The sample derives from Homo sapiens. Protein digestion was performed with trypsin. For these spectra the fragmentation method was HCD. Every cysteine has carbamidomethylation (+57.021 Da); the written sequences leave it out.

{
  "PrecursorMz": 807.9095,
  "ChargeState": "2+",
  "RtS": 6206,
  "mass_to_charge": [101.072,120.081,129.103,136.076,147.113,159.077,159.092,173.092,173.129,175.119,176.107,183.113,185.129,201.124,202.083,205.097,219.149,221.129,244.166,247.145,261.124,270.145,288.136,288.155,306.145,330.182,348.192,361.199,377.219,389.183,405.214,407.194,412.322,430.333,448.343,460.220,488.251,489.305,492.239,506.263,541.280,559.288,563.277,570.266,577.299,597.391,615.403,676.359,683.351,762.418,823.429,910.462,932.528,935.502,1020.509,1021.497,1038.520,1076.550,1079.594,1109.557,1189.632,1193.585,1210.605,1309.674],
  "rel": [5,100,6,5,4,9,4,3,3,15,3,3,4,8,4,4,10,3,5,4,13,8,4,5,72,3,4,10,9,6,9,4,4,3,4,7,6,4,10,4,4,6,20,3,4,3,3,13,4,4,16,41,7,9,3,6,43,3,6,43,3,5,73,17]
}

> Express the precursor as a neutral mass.
First m/z − 1.00728, then × 2: 1613.804 Da.

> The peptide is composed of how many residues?
It contains 14 residues.

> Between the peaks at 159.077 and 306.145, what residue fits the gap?
The residue mass of phenylalanine (F) is 147.068, which matches the gap of 147.068.

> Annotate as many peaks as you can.
101.072: Imm-Q; 120.081: Imm-F; 159.077: b2; 159.092: Imm-W; 173.092: internal TA; 173.129: internal VT-CO; 175.119: y1; 183.113: internal VT-H2O; 185.129: internal IA; 201.124: internal VT; 205.097: internal GF; 219.149: internal FV-CO; 247.145: internal FV; 288.136: b3-H2O; 306.145: b3; 330.182: internal FVT-H2O; 348.192: internal FVT; 361.199: y2; 377.219: a4; 405.214: b4; 488.251: b5-H2O; 492.239: y3; 506.263: b5; 559.288: b6-H2O; 563.277: y4; 577.299: b6; 676.359: y5; 823.429: y6; 910.462: y7; 1020.509: y8-H2O; 1021.497: y8-NH3; 1038.520: y8; 1109.557: y9; 1193.585: y10-NH3; 1210.605: y10; 1309.674: y11

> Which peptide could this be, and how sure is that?
TGFVTAQSFIAMWR, secure, 99%

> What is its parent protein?
Serine/threonine-protein phosphatase 2A regulatory subunit B'' subunit alpha (PPP2R3A, Q06190), residues 775 to 788.

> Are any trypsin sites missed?
No missed cleavages.

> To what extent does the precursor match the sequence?
Theoretical m/z = 807.9085, thus error = +1.2 ppm.